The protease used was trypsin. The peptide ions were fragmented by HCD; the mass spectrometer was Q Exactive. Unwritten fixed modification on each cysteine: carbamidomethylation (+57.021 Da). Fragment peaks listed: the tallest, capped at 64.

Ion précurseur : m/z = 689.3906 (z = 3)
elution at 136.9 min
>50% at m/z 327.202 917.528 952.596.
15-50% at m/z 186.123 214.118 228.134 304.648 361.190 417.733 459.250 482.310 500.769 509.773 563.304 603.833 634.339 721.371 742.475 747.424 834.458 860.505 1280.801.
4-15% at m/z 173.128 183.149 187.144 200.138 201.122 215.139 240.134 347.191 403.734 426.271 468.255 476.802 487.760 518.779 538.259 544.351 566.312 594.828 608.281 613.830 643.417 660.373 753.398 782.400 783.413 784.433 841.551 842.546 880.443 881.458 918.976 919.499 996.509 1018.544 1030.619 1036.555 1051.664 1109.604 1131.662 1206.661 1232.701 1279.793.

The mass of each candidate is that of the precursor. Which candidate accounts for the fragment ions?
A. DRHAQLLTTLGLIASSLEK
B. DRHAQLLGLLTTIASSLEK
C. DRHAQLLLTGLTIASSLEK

A, peptide DRHAQLLTTLGLIASSLEK. In terms of matched b and y ions, the counts are 19 for A, 11 for B and 11 for C.

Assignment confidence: secure, 99%
Marked peaks: {"173.128": "int(SL-CO)", "187.144": "int(LT-CO)", "201.122": "int(SL)", "215.139": "int(LT)", "304.648": "b5^2", "361.190": "b6^2", "417.733": "b7^2", "426.271": "int(AQLL)", "468.255": "b8^2", "509.773": "b9-H2O^2", "518.779": "b9^2", "563.304": "y5", "566.312": "b10-H2O^2", "594.828": "b11-H2O^2", "603.833": "b11^2", "634.339": "y6", "660.373": "b12^2", "721.371": "b6", "747.424": "y7", "834.458": "b7", "860.505": "y8", "917.528": "y9", "1018.544": "b9-H2O", "1030.619": "y10", "1036.555": "b9", "1131.662": "y11", "1206.661": "b11", "1232.701": "y12"}